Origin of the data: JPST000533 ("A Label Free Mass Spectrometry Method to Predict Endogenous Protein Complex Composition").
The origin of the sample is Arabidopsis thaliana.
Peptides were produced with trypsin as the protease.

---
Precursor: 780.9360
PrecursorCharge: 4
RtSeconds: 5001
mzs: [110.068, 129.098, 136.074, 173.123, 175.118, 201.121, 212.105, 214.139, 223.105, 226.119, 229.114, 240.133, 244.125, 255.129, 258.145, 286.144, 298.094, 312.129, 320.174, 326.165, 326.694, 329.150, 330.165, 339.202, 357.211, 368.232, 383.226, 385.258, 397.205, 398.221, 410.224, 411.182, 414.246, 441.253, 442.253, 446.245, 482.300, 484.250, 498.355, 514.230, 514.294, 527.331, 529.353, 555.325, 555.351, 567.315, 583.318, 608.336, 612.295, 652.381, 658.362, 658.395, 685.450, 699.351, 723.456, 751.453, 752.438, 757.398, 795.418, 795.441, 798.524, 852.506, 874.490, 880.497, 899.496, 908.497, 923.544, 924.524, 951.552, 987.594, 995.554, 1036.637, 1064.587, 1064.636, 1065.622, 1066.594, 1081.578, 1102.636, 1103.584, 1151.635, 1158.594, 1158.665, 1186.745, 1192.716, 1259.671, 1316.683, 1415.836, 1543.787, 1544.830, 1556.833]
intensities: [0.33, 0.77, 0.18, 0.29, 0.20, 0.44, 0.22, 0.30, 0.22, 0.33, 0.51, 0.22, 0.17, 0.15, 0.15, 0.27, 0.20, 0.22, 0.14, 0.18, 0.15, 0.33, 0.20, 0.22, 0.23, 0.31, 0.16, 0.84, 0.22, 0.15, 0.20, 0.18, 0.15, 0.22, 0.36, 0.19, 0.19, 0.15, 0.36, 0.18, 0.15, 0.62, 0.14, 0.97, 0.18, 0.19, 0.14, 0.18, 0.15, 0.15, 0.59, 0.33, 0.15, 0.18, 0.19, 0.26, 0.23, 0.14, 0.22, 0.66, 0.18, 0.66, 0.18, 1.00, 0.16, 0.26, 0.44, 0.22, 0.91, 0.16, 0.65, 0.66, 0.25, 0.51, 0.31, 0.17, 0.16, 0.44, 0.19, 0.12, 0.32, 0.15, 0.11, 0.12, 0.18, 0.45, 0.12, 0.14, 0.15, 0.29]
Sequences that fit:
- GRDIIPVEALKLDGVEVGTYSLHC[+57.0215]LPLR, firm
Chemical formula: C139H230N38O41S
Backbone bonds with an ion: 15 of 27
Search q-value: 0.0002
Source protein: Cyclase-like protein 1 (CYCLASE1, Q93V74)
Residues: 213-240
Neutral mass: 3119.715 Da
Residues whose order the peaks leave open: G1-I5, A9-L10, L12-V17, C24-L25, P26-L27
Fragment assignments: 880.50 = b8, 555.33 = b5, 385.26 = y3, 795.44 = y6, 995.55 = y8, 527.33 = a5, 658.36 = y5, 1064.64 = b10, 1316.68 = y11, 1158.59 = y9, 368.23 = y3-NH3, 286.14 = LDG internal, 751.45 = b7, 908.50 = y7, 312.13 = b3-NH3, 175.12 = y1, 446.25 = y7-NH3++, 723.46 = a7, 136.07 = immonium Y, 411.18 = LHC[+57.0215] internal, 1259.67 = y10, 398.22 = y6++, 258.15 = VGT internal, 652.38 = b6, 326.69 = b6++, 1192.72 = b11